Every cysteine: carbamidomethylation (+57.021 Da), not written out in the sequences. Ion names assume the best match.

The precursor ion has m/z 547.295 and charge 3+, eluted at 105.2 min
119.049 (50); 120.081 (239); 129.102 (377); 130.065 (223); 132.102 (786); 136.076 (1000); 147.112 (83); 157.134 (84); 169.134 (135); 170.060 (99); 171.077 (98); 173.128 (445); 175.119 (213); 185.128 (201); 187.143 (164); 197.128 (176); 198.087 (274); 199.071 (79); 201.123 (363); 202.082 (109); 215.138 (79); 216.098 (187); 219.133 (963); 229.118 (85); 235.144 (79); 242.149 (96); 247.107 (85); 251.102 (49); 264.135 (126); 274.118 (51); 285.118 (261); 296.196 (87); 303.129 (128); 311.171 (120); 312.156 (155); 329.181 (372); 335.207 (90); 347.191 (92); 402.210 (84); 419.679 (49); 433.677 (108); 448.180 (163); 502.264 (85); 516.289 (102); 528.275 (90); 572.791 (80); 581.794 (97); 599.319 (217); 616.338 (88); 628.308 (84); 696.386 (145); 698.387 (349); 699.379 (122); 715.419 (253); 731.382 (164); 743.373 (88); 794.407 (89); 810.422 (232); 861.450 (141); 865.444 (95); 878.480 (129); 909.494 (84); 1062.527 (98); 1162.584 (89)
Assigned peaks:
132.10,y1 +L
219.13,y2 +S
347.19,y3 +Q
616.34,b5
715.42,b6 +V
878.48,b7 +Y
201.12,y2-H2O
329.18,y3-H2O
274.12,b2-H2O
402.21,b3-H2O
599.32,b5-NH3
698.39,b6-NH3
861.45,b7-NH3
1062.53,b9-NH3
1162.58,b10-H2O
581.79,b10-H2O²⁺
264.14,a2
169.13,int PV-CO
187.14,int TI-CO
197.13,int PV
198.09,int NT-H2O
202.08,int SN
215.14,int TI
216.10,int NT
242.15,int IQ
251.10,int YS
285.12,int SNT-H2O
296.20,int PVV
303.13,int SNT
136.08,imm Y
Interpretation: QYKPVVYSNTIQSL [strong, 90%]
Modified residues: none | Molecular formula: C75H118N18O23 | Theoretical neutral mass: 1638.8617 Da | Bonds covered: 6 of 13 | Source protein: Guanine nucleotide-binding protein G(o) subunit alpha (Gnao1, P18872) | Organism: Mus musculus | Observed mass: 1638.863 Da | Cleavage: one end was not made by the enzyme | Order not fixed by the main ion series: Q1-V5, S8-I11

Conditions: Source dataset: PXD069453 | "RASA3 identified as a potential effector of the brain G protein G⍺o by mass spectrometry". Taxonomy: Mus musculus. Recorded for this sample: material: whole brain lysate immunoprecipitate; treatment: anti-Gαo IP, GTPγS; dose: 100 µM nucleotide; extract: gel plug in-gel tryptic digest. Enzymatic digestion was performed using trypsin. Acquisition instrument: Q Exactive Plus.